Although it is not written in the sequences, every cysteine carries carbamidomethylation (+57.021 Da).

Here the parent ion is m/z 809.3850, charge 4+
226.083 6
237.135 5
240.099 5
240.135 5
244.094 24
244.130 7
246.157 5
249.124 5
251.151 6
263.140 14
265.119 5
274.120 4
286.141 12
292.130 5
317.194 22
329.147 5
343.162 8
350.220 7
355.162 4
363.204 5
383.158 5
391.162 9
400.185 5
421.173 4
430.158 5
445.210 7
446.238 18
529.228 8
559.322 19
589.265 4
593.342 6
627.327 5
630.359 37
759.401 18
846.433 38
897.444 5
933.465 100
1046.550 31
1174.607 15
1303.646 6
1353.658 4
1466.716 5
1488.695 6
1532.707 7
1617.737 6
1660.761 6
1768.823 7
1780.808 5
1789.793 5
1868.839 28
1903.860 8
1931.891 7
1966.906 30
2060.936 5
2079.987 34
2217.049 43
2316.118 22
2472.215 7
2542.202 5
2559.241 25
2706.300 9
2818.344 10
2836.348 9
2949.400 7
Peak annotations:
mz,ion
246.157,y2 +AR
317.194,y3 +A
446.238,y4 +E
559.322,y5 +L
630.359,y6 +A
759.401,y7 +E
846.433,y8 +S
933.465,y9 +S
1046.550,y10 +I
1174.607,y11 +Q
1303.646,y12 +E
1466.716,y13 +Y
1617.737,y14 +E(na)
1780.808,y15 +Y
1966.906,y17 +VS
2079.987,y18 +L
2217.049,y19 +H
2316.118,y20 +V
2472.215,y22 +GV
2559.241,y23 +S
2706.300,y24 +F
1353.658,y24(2+)
2949.400,y26 +NE
286.141,b3 +ADV
400.185,b4 +N
529.228,b5 +E
1768.823,b16
1931.891,b17 +Y
2060.936,b18 +E
2542.202,y23-17
2818.344,y25-17
383.158,b4-17
226.083,int NE-18
237.135,int VH
244.094,int NE
244.130,int SGV
251.151,int HL
274.120,int FSG-18
292.130,int FSG
329.147,int DVN
343.162,int VNE
350.220,int VHL
391.162,int NEF
421.173,int YEQ
Peptide: ADVNEFSGVVHLVSYEYEQISSEALEAAR, carrying a sodium ion in place of a proton (+21.982 Da) at an undetermined site (0.90)
Protein: 60S ribosomal protein L10, putative (PF3D7_1414300, Q8ILV2)
Precursor neutral mass: 3233.511 Da

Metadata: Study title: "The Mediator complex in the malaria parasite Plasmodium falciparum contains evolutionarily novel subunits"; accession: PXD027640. Species of origin: Plasmodium falciparum 3D7. Experimental condition: strain: 3D7; genotype: PfMed31 HA-tagged; treatment: bait: PfMed31-HA. Proteolytic enzyme: trypsin. Spectra from Q Exactive.